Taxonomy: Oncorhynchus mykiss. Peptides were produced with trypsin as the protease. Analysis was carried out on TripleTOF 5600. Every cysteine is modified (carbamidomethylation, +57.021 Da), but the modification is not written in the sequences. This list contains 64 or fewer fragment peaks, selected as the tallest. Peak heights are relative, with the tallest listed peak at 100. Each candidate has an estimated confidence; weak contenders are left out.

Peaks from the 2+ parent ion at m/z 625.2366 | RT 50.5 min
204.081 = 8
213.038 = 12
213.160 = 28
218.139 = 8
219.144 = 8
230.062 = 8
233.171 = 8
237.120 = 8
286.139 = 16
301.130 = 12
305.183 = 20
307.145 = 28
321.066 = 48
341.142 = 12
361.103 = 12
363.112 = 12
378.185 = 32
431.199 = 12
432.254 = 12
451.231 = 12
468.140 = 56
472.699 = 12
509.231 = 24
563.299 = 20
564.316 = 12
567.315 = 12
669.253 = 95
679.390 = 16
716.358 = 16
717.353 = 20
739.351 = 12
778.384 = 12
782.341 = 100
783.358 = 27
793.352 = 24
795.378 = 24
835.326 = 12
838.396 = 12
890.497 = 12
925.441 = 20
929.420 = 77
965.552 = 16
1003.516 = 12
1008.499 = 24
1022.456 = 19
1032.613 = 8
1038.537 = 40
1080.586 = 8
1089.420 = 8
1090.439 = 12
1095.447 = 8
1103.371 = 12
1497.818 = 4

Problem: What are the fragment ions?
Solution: 307.145 (y2); 378.185 (y3); 509.231 (y4); 669.253 (y5); 782.341 (y6); 929.420 (y7); 1089.420 (y8); 321.066 (b2); 468.140 (b3); 1103.371 (b8)

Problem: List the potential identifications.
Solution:
1. CCFLCMACK [99%]